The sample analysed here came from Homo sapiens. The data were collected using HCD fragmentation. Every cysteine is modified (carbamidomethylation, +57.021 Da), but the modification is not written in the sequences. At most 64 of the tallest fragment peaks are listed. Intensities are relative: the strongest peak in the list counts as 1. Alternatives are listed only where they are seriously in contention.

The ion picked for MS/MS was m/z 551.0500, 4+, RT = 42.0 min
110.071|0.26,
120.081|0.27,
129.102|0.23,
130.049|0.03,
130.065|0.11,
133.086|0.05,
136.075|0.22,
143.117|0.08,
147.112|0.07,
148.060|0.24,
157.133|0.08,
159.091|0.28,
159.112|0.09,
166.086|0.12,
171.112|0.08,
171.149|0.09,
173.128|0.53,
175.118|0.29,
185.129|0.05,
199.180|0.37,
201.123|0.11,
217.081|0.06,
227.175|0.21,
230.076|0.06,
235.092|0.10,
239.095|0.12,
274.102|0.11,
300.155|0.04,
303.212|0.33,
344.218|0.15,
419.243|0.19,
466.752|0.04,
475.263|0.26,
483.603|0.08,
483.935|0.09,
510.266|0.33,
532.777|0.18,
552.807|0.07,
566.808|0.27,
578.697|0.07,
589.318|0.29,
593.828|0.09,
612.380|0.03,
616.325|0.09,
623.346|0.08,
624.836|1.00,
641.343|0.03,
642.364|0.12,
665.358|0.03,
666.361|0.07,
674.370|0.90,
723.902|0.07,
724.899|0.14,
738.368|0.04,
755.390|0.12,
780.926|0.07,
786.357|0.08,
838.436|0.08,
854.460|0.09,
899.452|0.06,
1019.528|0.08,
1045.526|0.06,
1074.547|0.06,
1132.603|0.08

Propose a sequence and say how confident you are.
ILEGLDNVVALDFDRVEKR
Chance of being right: 90%
Also possible: n/a

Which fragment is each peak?
120.081 = F immonium; 143.117 = internal-GL-CO; 157.133 = internal-AL-CO; 171.112 = internal-GL; 175.118 = y1; 185.129 = internal-AL; 199.180 = a2; 227.175 = b2; 230.076 = internal-DN; 300.155 = internal-LEG; 303.212 = y2; 344.218 = y5^2+; 466.752 = y7-NH3^2+; 475.263 = y7^2+; 532.777 = y8^2+; 589.318 = y9^2+; 616.325 = y10-NH3^2+; 624.836 = y10^2+; 641.343 = b6; 674.370 = y11^2+; 723.902 = y12^2+; 738.368 = b7-NH3; 755.390 = b7; 780.926 = y13^2+; 838.436 = y14^2+; 854.460 = b8

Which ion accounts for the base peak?
Assignment for m/z 624.836: y10^2+, i.e. the last 10 residues (ALDFDRVEKR), charge 2+.

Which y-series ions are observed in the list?
y1, y2, y5, y7, y8, y9, y10, y11, y12, y13 and y14.

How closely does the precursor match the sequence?
Theoretical m/z 551.0536; mass error -6.5 ppm.